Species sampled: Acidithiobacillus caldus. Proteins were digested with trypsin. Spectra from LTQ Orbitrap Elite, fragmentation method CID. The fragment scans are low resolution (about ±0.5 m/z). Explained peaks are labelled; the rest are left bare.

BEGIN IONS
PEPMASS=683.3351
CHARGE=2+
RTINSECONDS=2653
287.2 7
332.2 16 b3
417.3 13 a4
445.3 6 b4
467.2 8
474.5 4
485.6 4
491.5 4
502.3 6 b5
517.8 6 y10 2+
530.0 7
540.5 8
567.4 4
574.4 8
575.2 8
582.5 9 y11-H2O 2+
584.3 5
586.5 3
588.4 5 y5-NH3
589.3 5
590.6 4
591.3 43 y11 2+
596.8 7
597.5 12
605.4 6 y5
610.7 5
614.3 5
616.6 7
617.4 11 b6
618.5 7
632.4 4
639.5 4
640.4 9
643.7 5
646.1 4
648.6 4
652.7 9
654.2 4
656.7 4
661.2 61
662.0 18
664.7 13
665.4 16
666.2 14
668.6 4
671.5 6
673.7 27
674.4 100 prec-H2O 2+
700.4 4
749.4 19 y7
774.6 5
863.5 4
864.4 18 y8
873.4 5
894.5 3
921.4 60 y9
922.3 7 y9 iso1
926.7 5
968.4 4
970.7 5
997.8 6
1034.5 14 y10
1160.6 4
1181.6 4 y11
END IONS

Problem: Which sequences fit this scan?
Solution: IAFIGDGSNNMAR
Posterior probability: 0.99
Could also be: -

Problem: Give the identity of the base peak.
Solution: The peak at m/z 674.4 is assigned to prec-H2O 2+, which represents the whole peptide after loss of water.

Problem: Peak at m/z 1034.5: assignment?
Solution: m/z 1034.5 corresponds to y10, i.e. the last 10 residues (IGDGSNNMAR), charge 1+.